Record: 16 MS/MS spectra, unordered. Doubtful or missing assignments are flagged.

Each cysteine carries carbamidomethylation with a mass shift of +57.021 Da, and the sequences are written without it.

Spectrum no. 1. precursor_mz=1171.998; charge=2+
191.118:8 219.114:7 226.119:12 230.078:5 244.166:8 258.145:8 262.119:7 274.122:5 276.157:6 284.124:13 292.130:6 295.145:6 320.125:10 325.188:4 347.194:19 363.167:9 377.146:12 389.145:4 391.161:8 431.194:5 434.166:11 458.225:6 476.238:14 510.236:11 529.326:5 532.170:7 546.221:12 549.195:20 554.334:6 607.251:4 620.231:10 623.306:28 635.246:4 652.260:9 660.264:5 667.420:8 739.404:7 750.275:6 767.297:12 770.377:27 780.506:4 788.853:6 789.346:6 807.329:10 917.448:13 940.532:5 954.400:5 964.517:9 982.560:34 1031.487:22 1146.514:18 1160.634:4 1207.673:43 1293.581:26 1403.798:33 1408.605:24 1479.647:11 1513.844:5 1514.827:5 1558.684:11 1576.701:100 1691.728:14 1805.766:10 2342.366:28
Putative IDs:
1. FAN[Deamidated]GFNDPADFDNFFFEAEK [95%]
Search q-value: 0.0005
Taxon: Streptomyces rimosus
Annotation:
* 191.118 = a2
* 219.114 = b2
* 230.078 = int. ND
* 258.145 = y2-H2O
* 262.119 = int. FN
* 276.157 = y2
* 284.124 = int. DPA
* 295.145 = int. FF
* 320.125 = int. N[Deamidated]GF
* 347.194 = y3
* 363.167 = a4
* 377.146 = int. FND
* 391.161 = b4
* 431.194 = int. PADF
* 434.166 = int. N[Deamidated]GFN
* 458.225 = y4-H2O
* 476.238 = y4
* 546.221 = int. PADFD
* 623.306 = y5
* 635.246 = b6-NH3
* 660.264 = int. PADFDN
* 750.275 = b7-NH3
* 767.297 = b7
* 770.377 = y6
* 788.853 = y13++
* 917.448 = y7
* 1031.487 = y8
* 1146.514 = y9
* 1293.581 = y10
* 1408.605 = y11
* 1479.647 = y12
* 1558.684 = y13-H2O
* 1576.701 = y13
* 1691.728 = y14
* 1805.766 = y15

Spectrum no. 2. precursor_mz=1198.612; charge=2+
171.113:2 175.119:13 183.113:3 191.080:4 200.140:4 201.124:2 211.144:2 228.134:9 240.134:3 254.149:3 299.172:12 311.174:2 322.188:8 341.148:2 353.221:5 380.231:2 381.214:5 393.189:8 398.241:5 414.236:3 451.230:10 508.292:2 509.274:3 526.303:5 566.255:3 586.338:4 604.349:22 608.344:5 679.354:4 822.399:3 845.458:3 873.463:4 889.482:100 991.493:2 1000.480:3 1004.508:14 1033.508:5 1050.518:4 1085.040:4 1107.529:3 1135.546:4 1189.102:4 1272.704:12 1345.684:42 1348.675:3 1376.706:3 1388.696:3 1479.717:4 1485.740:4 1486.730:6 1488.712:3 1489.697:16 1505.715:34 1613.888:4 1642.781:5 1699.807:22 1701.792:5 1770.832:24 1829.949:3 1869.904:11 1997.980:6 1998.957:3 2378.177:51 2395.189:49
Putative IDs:
1. QVAVQVAGHCPLMDPILDEFR as its M+1 isotope [90%]
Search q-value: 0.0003
Taxon: Streptomyces rimosus
Annotation:
* 171.113 = int. VA
* 175.119 = y1
* 200.140 = a2
* 211.144 = int. PL
* 228.134 = b2
* 299.172 = b3
* 322.188 = y2
* 380.231 = b4-H2O
* 381.214 = b4-NH3
* 398.241 = b4
* 451.230 = y3
* 508.292 = b5-H2O
* 509.274 = b5-NH3
* 526.303 = b5
* 566.255 = y4
* 608.344 = b6-NH3
* 873.463 = b9-NH3
* 889.482 = y7
* 1004.508 = y8
* 1050.518 = b10
* 1135.546 = y9
* 1189.102 = parent-H2O++
* 1345.684 = y11
* 1488.712 = b14-H2O
* 1489.697 = b14-NH3
* 1505.715 = y12
* 1642.781 = y13
* 1699.807 = y14
* 1770.832 = y15
* 1829.949 = b17
* 1869.904 = y16
* 1997.980 = y17
* 2395.189 = parent

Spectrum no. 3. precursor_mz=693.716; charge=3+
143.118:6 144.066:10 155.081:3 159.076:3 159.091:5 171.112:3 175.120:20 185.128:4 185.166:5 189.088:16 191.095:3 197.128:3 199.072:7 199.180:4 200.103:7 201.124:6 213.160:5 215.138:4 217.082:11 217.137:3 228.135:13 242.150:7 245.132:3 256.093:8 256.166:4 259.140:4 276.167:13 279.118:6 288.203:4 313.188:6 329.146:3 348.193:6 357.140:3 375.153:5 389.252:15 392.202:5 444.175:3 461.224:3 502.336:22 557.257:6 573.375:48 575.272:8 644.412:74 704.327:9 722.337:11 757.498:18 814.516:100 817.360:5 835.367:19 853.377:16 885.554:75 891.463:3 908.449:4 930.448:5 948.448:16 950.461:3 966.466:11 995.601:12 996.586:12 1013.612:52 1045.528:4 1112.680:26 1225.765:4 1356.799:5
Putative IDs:
1. DTGTSLFMIVQAGLAALLTR as its M+1 isotope [99%]
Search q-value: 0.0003
Taxon: Streptomyces rimosus
Annotation:
* 143.118 = int. GL-CO
* 159.076 = int. TG
* 171.112 = int. GL
* 175.120 = y1
* 185.128 = int. LA
* 185.166 = int. IV-CO
* 189.088 = a2
* 197.128 = int. LT-H2O
* 199.072 = b2-H2O
* 200.103 = int. QA
* 201.124 = int. SL
* 213.160 = int. IV
* 215.138 = int. LT
* 217.082 = b2
* 217.137 = int. MI-CO
* 228.135 = int. VQ
* 242.150 = int. AGL
* 245.132 = int. MI
* 256.093 = b3-H2O
* 256.166 = int. LAA
* 259.140 = y2-NH3
* 276.167 = y2
* 279.118 = int. FM
* 313.188 = int. AGLA
* 348.193 = int. SLF
* 357.140 = b4-H2O
* 375.153 = b4
* 389.252 = y3
* 392.202 = int. LFM
* 444.175 = b5-H2O
* 502.336 = y4
* 557.257 = b6-H2O
* 573.375 = y5
* 575.272 = b6
* 644.412 = y6
* 704.327 = b7-H2O
* 722.337 = b7
* 757.498 = y7
* 814.516 = y8
* 835.367 = b8-H2O
* 853.377 = b8
* 885.554 = y9
* 948.448 = b9-H2O
* 966.466 = b9
* 995.601 = y10-H2O
* 996.586 = y10-NH3
* 1013.612 = y10
* 1112.680 = y11
* 1225.765 = y12
* 1356.799 = y13

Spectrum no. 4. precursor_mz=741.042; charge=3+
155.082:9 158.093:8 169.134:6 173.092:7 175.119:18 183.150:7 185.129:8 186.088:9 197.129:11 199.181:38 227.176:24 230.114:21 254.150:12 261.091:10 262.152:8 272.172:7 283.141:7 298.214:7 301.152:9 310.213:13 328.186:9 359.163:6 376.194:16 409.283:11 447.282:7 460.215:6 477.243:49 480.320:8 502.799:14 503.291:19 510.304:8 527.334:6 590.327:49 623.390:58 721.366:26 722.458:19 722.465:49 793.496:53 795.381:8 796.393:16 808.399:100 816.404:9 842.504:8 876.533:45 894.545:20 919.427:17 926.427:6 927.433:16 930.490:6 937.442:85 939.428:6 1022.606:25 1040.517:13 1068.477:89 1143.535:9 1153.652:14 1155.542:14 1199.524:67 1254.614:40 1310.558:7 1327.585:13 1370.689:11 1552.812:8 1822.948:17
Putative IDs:
1. NAKPVIVATQMMESMITNSR [99%]
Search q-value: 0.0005
Taxon: Streptomyces rimosus
Annotation:
* 155.082 = int. AT-H2O
* 158.093 = a2
* 169.134 = int. PV-CO
* 173.092 = int. AT
* 175.119 = y1
* 186.088 = b2
* 197.129 = int. PV
* 230.114 = int. TQ
* 261.091 = int. ME
* 262.152 = y2
* 283.141 = int. ATQ-H2O
* 301.152 = int. ATQ
* 310.213 = int. PVI
* 376.194 = y3
* 409.283 = int. PVIV
* 460.215 = y4-NH3
* 477.243 = y4
* 480.320 = int. PVIVA
* 502.799 = b10-H2O++
* 503.291 = b10-NH3++
* 510.304 = b5
* 590.327 = y5
* 623.390 = b6
* 721.366 = y6
* 722.458 = b7
* 793.496 = b8
* 808.399 = y7
* 816.404 = b15++
* 876.533 = b9-H2O
* 894.545 = b9
* 919.427 = y8-H2O
* 937.442 = y8
* 1022.606 = b10
* 1068.477 = y9
* 1153.652 = b11
* 1199.524 = y10
* 1310.558 = y11-NH3
* 1327.585 = y11

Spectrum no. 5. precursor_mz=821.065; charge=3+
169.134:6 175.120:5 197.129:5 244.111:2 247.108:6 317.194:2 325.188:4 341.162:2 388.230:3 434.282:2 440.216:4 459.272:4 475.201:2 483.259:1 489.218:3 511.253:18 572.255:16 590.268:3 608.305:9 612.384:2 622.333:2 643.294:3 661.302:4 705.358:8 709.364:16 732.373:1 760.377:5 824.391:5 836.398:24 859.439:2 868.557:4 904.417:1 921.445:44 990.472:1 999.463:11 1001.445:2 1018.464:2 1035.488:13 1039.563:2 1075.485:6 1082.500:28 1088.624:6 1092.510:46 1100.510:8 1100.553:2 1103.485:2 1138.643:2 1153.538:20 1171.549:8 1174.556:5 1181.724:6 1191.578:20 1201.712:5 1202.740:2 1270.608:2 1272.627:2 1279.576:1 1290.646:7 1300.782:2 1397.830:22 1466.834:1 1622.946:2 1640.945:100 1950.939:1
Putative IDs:
1. PVQDAPPMYTAVVGNPDSYAAAAR [99%]
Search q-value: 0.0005
Taxon: Streptomyces rimosus
Annotation:
* 169.134 = a2
* 175.120 = y1
* 197.129 = b2
* 317.194 = y3
* 325.188 = b3
* 388.230 = y4
* 440.216 = b4
* 459.272 = y5
* 483.259 = a5
* 489.218 = int. PPMY
* 511.253 = b5
* 590.268 = int. PPMYT
* 608.305 = b6
* 622.333 = y6
* 661.302 = int. PPMYTA
* 705.358 = b7
* 709.364 = y7
* 824.391 = y8
* 836.398 = b8
* 904.417 = y9-NH3
* 921.445 = y9
* 999.463 = b9
* 1018.464 = y10-NH3
* 1035.488 = y10
* 1075.485 = y11-NH3
* 1082.500 = b10-H2O
* 1092.510 = y11
* 1100.510 = b10
* 1153.538 = b11-H2O
* 1171.549 = b11
* 1174.556 = y12-NH3
* 1191.578 = y12
* 1270.608 = b12
* 1272.627 = y13-H2O
* 1290.646 = y13
* 1950.939 = y19

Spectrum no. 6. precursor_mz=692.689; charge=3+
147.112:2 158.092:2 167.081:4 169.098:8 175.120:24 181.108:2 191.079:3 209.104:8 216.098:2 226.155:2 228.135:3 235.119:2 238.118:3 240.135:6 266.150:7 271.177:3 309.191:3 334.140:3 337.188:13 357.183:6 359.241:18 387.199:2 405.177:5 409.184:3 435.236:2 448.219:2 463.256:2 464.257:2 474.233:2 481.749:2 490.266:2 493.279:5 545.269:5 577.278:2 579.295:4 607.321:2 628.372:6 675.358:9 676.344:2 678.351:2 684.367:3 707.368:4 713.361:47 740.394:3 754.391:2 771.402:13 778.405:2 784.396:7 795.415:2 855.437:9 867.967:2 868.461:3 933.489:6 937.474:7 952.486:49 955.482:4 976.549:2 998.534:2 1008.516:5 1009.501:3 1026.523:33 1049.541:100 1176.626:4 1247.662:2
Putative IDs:
1. KPTAASAGSPSAPPAAPAASPDR as its M+1 isotope [99%]
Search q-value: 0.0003
Taxon: Streptomyces rimosus
Annotation:
* 158.092 = y1-NH3
* 169.098 = int. AP
* 175.120 = y1
* 216.098 = int. SAG
* 226.155 = b2
* 240.135 = int. PAA
* 266.150 = int. APP
* 309.191 = b3-H2O
* 337.188 = int. APPA
* 357.183 = y7++
* 387.199 = y3
* 474.233 = y4
* 545.269 = y5
* 684.367 = b8
* 713.361 = y7
* 771.402 = b9
* 784.396 = y8
* 855.437 = y9
* 868.461 = b10
* 937.474 = b11-H2O
* 952.486 = y10
* 955.482 = b11
* 998.534 = a12
* 1008.516 = b12-H2O
* 1009.501 = b12-NH3
* 1026.523 = b12
* 1049.541 = y11

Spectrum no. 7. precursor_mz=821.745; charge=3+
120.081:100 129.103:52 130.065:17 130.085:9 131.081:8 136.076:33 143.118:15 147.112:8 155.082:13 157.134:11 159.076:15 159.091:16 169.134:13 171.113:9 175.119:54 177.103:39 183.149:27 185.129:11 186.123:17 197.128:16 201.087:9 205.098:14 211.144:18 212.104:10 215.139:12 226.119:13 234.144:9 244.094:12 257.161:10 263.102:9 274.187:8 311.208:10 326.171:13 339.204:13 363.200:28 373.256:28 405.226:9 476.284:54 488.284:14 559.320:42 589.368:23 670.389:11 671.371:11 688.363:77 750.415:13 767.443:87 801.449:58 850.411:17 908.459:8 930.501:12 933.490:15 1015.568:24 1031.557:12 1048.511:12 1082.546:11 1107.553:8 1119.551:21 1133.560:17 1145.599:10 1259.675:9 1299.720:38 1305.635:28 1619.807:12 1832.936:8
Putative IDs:
1. MDQTTGISAAEVLNTYPPGELVR as its M+1 isotope [85%]
2. something else [15%]
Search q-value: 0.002
Taxon: Streptomyces rimosus
Annotation:
* 136.076 = Imm-Y
* 175.119 = y1
* 257.161 = y2-NH3
* 274.187 = y2
* 670.389 = y6
* 750.415 = y7-NH3
* 767.443 = y7
* 930.501 = y8
* 1031.557 = y9
* 1145.599 = y10

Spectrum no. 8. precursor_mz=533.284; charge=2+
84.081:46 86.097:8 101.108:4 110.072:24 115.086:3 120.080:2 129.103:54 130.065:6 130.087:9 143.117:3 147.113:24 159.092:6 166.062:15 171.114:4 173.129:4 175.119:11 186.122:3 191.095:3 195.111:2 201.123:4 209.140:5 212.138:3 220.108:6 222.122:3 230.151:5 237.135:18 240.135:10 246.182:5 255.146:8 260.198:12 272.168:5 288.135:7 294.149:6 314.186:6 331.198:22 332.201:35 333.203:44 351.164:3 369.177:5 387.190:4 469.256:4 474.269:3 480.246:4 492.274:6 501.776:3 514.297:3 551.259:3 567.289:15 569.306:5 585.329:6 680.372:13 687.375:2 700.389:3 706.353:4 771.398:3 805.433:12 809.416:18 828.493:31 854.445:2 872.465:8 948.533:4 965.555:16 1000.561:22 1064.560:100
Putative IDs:
1. KGQTVAWM[Oxidation]K as its M+1 isotope [75%]
2. something else [25%]
Annotation:
* 84.081 = Imm-K-NH3
* 101.108 = a1
* 129.103 = y1-H2O
* 130.087 = y1-NH3
* 147.113 = y1
* 159.092 = Imm-W
* 186.122 = b2
* 230.151 = y2-CH4SO
* 294.149 = y2
* 314.186 = b3
* 514.297 = b5
* 551.259 = y4
* 585.329 = b6
* 854.445 = b8-CH4SO
* 872.465 = y8-CH4SO
* 1064.560 = parent

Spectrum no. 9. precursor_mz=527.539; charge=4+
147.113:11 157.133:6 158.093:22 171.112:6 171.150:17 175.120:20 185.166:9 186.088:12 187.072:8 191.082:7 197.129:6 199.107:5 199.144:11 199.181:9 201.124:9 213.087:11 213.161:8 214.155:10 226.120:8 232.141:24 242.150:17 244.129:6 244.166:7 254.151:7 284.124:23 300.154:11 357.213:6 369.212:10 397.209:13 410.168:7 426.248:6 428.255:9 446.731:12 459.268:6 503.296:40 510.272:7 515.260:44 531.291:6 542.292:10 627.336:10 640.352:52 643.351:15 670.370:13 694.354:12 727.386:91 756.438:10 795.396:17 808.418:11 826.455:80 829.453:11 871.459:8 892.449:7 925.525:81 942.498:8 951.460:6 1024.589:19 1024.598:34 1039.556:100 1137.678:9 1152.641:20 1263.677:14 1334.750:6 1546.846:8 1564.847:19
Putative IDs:
1. NADKLPDGGTLVVVSHGGTIR as its M+1 isotope [99%]
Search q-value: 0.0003
Taxon: Streptomyces rimosus
Annotation:
* 158.093 = a2
* 171.150 = int. VV-CO
* 175.120 = y1
* 185.166 = int. LV-CO
* 186.088 = b2
* 187.072 = int. AD
* 199.144 = int. VV
* 213.087 = int. PD
* 213.161 = int. LV
* 244.129 = int. DK
* 357.213 = int. DKL
* 428.255 = int. ADKL
* 503.296 = y5
* 542.292 = b5
* 640.352 = y6
* 727.386 = y7
* 826.455 = y8
* 925.525 = y9
* 951.460 = b10-H2O
* 1024.589 = y10
* 1137.678 = y11
* 1334.750 = y14-H2O
* 1546.846 = y16-H2O
* 1564.847 = y16

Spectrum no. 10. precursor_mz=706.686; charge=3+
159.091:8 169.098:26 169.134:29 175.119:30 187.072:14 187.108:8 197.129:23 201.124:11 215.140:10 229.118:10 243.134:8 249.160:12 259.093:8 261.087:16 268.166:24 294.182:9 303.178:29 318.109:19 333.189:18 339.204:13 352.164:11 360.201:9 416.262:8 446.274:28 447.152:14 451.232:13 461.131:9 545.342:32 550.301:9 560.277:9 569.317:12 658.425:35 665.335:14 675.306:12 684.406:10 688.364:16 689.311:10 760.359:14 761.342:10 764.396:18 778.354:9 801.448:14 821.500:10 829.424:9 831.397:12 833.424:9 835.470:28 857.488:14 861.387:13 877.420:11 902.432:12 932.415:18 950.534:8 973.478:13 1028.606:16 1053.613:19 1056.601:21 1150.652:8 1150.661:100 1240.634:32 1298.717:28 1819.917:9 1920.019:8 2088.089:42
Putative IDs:
1. CGAYVNIVPAVAAAAEAEGAGR as its M+1 isotope [99%]
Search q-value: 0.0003
Taxon: Streptomyces rimosus
Annotation:
* 175.119 = y1
* 303.178 = y3
* 360.201 = y4
* 560.277 = y6
* 689.311 = y7
* 760.359 = y8
* 761.342 = b7-NH3
* 778.354 = b7
* 831.397 = y9
* 877.420 = b8
* 902.432 = y10
* 973.478 = y11
* 1240.634 = y14

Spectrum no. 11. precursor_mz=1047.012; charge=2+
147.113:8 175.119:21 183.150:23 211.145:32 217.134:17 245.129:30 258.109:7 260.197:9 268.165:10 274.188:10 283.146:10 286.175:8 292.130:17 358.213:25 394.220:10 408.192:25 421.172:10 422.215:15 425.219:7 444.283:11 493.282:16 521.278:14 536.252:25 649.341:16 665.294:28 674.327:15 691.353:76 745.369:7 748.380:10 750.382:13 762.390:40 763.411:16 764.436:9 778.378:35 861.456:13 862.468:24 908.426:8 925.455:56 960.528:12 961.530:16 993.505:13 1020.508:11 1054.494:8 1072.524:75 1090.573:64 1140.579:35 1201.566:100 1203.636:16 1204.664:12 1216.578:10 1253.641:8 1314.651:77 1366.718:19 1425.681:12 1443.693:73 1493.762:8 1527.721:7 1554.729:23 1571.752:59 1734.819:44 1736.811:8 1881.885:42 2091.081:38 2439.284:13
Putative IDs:
1. LPFYQEIEFYAPQQYR as its M+1 isotope [99%]
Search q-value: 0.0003
Taxon: Streptomyces rimosus
Annotation:
* 175.119 = y1
* 183.150 = a2
* 211.145 = b2
* 217.134 = int. PF-CO
* 245.129 = int. PF
* 258.109 = int. QE
* 292.130 = int. YQ
* 358.213 = b3
* 408.192 = int. PFY
* 421.172 = int. YQE
* 493.282 = a4
* 521.278 = b4
* 536.252 = int. PFYQ
* 649.341 = b5
* 665.294 = int. PFYQE
* 674.327 = y5-NH3
* 691.353 = y5
* 745.369 = y6-NH3
* 750.382 = a6
* 762.390 = y6
* 778.378 = b6
* 908.426 = y7-NH3
* 925.455 = y7
* 1020.508 = b8
* 1072.524 = y8
* 1201.566 = y9
* 1314.651 = y10
* 1425.681 = y11-H2O
* 1443.693 = y11
* 1554.729 = y12-NH3
* 1571.752 = y12
* 1734.819 = y13
* 1881.885 = y14

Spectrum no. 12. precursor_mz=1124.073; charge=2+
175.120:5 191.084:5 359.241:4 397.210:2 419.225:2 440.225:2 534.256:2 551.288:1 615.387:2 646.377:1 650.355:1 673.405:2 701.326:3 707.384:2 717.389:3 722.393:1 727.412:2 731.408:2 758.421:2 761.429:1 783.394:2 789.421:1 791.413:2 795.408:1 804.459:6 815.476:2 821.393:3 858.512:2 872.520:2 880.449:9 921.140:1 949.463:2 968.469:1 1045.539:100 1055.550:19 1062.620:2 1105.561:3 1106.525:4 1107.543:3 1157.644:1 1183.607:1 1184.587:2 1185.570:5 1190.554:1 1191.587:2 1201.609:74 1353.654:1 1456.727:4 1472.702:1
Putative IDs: unknown

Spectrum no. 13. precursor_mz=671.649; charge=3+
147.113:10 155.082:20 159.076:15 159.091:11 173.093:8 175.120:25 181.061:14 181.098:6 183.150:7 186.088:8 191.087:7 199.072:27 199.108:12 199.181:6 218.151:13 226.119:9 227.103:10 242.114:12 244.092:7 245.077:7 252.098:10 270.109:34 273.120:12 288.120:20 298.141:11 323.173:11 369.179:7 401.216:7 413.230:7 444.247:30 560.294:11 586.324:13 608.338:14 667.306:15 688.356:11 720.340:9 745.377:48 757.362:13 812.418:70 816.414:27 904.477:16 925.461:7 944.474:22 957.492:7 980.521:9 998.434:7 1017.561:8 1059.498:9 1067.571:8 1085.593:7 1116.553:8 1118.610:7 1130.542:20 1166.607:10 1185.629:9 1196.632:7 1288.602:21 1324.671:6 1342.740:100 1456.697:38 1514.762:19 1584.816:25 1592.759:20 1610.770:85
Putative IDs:
1. WAAEAAENADATPEAAPEAK [75%]
2. something else [25%]
Annotation:
* 147.113 = y1
* 159.091 = Imm-W
* 218.151 = y2
* 444.247 = y4
* 586.324 = y6
* 812.418 = y8

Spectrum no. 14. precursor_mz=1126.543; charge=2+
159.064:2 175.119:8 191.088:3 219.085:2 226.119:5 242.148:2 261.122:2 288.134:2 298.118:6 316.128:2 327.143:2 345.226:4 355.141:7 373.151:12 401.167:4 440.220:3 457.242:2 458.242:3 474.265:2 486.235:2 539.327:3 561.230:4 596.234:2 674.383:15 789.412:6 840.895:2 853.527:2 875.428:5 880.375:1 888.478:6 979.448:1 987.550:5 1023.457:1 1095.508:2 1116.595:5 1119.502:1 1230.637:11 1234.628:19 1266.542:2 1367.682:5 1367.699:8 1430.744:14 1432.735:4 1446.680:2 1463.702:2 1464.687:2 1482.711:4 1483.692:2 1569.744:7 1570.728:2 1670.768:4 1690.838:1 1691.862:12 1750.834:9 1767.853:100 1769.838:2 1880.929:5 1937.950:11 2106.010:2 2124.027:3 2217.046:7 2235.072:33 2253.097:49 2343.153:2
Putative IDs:
1. YGDPQPYPVPGPEWEPGPIR as its M+1 isotope [50%]
2. something else [50%]
Annotation:
* 175.119 = y1
* 539.327 = y5
* 561.230 = b5
* 1234.628 = y11
* 1430.744 = y13
* 1690.838 = y15

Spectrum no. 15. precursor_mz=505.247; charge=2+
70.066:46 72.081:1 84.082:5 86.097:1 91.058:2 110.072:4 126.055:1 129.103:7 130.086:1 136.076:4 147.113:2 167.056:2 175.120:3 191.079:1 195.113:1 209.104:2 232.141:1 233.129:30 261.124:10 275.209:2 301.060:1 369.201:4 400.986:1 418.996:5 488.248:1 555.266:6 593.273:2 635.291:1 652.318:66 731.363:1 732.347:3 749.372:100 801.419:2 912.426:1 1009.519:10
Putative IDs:
1. PYPPGEHGR [99%]
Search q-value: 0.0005
Taxon: Streptomyces rimosus
Annotation:
* 70.066 = Imm-P
* 110.072 = Imm-H
* 136.076 = Imm-Y
* 175.120 = y1
* 195.113 = int. PP
* 232.141 = y2
* 233.129 = a2
* 261.124 = b2
* 369.201 = y3
* 555.266 = y5
* 635.291 = y6-NH3
* 652.318 = y6
* 731.363 = y7-H2O
* 732.347 = y7-NH3
* 749.372 = y7

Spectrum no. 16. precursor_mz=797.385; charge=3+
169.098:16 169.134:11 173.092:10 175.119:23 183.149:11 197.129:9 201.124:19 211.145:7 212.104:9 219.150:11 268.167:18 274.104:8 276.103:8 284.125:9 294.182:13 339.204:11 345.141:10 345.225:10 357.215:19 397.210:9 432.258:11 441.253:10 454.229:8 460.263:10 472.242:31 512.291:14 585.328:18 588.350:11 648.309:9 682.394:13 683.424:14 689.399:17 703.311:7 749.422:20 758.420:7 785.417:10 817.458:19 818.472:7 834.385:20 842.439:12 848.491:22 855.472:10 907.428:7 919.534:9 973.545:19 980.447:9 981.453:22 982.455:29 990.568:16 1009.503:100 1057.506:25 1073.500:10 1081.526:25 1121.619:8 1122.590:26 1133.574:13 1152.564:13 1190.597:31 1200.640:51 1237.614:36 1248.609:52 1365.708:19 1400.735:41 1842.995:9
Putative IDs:
1. FLPETTEEELTEGAGPDLDAVR as its M+1 isotope [60%]
2. something else [40%]
Annotation:
* 175.119 = y1
* 345.225 = y3
* 785.417 = y7
* 842.439 = y8
* 1081.526 = y11-H2O

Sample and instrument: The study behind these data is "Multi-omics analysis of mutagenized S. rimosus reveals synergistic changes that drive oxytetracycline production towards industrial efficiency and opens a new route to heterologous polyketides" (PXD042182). The biological source of the sample is Streptomyces rimosus subsp. rimosus. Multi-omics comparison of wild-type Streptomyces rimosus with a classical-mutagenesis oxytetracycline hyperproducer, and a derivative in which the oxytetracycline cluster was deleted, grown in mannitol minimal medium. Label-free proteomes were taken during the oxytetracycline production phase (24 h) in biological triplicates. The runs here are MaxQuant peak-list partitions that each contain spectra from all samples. The peptides result from digestion with trypsin. Acquisition was done on Q Exactive HF. Fragment peaks have been charge-reduced to 1+ wherever their charge could be determined.